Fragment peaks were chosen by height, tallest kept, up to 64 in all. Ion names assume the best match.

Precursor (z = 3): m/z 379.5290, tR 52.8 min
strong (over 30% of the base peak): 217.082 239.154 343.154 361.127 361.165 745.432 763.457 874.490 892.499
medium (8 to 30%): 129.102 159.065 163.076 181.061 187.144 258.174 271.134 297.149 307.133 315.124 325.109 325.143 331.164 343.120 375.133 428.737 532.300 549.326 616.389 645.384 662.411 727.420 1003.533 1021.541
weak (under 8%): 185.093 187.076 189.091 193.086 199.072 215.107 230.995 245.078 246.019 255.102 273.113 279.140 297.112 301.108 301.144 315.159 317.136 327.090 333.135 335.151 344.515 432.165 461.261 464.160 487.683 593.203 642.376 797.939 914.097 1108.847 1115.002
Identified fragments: 549.326 -> y4; 662.411 -> y5 +L; 763.457 -> y6 +T; 892.499 -> y7 +E; 1021.541 -> y8 +E; 245.078 -> b2 +DE; 461.261 -> y3-NH3; 532.300 -> y4-NH3; 645.384 -> y5-NH3; 874.490 -> y7-H2O; 1003.533 -> y8-H2O; 217.082 -> a2
First choice: DEETLARRF
Estimated probability: 0.99
Chemical formula: C48H77N15O17
Precursor error: +2.6 ppm
Share of listed intensity explained: 36%
Source protein: CWF19-like protein 1 (CWF19L1, Q69YN2)
Residues: 517-525
Protein's organism: Homo sapiens
Stretches of unproven order: A6-F9

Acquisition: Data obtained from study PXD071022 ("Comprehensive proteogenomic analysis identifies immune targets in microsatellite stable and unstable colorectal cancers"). Derived from Homo sapiens. The sample: material: primary tumor tissue (large intestine); clinical group: colorectal adenocarcinoma; extract: HLA class I peptides (W6/32 immunoprecipitation). The analysis was done without digesting the sample with a protease. The data come from Orbitrap Ascend.